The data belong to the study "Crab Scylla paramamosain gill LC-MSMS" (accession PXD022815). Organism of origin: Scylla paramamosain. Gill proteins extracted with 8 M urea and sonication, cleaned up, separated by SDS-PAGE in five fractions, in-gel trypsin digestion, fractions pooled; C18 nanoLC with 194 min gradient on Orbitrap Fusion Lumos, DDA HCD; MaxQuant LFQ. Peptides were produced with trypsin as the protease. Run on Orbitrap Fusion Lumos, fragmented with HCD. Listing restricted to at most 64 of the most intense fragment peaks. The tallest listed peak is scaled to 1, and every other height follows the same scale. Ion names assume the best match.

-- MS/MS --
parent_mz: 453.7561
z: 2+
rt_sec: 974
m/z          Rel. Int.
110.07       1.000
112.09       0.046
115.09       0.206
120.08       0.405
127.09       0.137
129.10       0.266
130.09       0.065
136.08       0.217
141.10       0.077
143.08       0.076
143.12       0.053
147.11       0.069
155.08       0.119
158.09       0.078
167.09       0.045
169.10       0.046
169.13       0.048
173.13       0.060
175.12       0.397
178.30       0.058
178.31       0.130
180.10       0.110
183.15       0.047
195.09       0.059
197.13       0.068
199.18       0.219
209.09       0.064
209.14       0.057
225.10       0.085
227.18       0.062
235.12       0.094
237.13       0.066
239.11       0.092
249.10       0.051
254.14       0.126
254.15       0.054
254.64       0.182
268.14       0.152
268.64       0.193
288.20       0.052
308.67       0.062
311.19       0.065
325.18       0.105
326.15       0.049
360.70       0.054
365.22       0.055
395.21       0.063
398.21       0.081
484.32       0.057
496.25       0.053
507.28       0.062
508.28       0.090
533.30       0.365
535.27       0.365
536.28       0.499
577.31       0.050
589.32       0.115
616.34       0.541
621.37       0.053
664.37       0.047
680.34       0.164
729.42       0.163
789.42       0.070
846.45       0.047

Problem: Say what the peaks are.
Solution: {"y1 +R": 175.12, "y2 +I": 288.20, "y5 +GST": 533.30, "y6 +M[Oxidation]": 680.34, "b2 +IL": 227.18, "y1-17": 158.09, "y6-64": 616.34, "y7-64": 729.42, "a2": 199.18, "Imm-R-17": 112.09}

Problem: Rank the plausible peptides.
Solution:
  ILM[Oxidation]GSTIR (98%)

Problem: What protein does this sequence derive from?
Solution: Cyclic nucleotide-binding domain-containing protein (O3P69_003903, A0AAW0UDY9), residues 193 to 200.

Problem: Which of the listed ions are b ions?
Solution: b2.